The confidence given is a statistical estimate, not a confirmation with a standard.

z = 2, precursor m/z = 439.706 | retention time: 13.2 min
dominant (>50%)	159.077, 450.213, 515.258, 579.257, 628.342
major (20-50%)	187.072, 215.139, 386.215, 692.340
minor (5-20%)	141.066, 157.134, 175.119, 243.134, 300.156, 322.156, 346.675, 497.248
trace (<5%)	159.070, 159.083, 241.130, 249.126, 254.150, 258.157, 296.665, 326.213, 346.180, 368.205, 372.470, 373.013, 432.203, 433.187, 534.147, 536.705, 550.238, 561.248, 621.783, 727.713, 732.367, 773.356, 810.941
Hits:
1) DALEQM[+15.9949]R (0.99)
Modifications: oxidation on M6 | Molecular formula: C34H59N11O14S | Intensity explained: 87% | Backbone bonds with an ion: 5 of 6 | Species: Candidatus Thiodictyon | Measured neutral mass: 877.397 Da | Residues whose order the peaks leave open: D1-A2
Ions assigned: y_1 (175.119) | y_2 (322.156) | y_3 (450.213) | y_4 (579.257) | y_5 (692.340) | y_5++ (346.675) | b_2 (187.072) | b_3 (300.156) | y_2-CH4SO (258.157) | y_3-CH4SO (386.215) | y_3-H2O (432.203) | y_3-NH3 (433.187) | y_4-CH4SO (515.258) | y_4-H2O (561.248) | y_5-CH4SO (628.342) | a_2 (159.077) | int. LE-CO (215.139) | int. LE (243.134)

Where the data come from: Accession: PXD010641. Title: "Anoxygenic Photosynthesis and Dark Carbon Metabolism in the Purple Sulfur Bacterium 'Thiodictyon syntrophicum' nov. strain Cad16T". This one is from Candidatus Thiodictyon syntrophicum str. Cad16. The sample: strain: Cad16T; genome: GCA_002813775.1; material: cells from in situ dialysis bag culture; medium: autotrophic Pfennig's medium II; setting: Lake Cadagno chemocline, in situ. Digestion enzyme: trypsin. MS instrument: Q Exactive | fragmentation: HCD.